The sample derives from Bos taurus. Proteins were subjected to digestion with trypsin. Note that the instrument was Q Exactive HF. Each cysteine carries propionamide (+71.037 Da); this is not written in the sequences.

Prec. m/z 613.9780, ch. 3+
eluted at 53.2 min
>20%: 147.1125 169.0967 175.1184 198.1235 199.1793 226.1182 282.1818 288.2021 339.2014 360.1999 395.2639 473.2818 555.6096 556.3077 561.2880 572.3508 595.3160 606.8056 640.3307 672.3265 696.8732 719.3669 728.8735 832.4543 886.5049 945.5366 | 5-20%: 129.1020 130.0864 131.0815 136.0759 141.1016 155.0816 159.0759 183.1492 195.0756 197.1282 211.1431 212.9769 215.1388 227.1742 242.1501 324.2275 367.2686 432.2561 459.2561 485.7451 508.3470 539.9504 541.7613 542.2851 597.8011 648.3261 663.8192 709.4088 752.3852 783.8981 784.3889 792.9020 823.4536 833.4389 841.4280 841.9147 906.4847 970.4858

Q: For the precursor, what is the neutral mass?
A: 1838.912 Da = 3 × (m/z − 1.00728).

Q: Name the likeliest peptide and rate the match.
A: ASPQLMEIM[Oxidation]NHVLGQR
Confidence: 0.99
Alternative assignments: none

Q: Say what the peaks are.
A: a2 (131.0815) | b2 (159.0759) | y1 (175.1184) | internal-PQL (339.2014) | y3 (360.1999) | y4 (473.2818) | y8^2 (485.7451) | y9^2 (542.2851) | y14^3 (561.2880) | y5 (572.3508) | y10-H2O^2 (597.8011) | y10^2 (606.8056) | y11-CH4SO^2 (640.3307) | y11-NH3^2 (663.8192) | y11^2 (672.3265) | y12-CH4SO^2 (696.8732) | y6 (709.4088) | y12^2 (728.8735) | y13-H2O^2 (783.8981) | y13-NH3^2 (784.3889) | y13^2 (792.9020) | y7 (823.4536) | y14^2 (841.4280) | y8-CH4SO (906.4847) | y8 (970.4858)
Likely also present: APILIATDVASR, charge 2, m/z 613.86; its peaks: b2 (169.0967) | b3 (282.1818) | b4 (395.2639) | y4 (432.2561) | b5 (508.3470) | y6 (648.3261) | y7 (719.3669) | y8 (832.4543) | y9 (945.5366)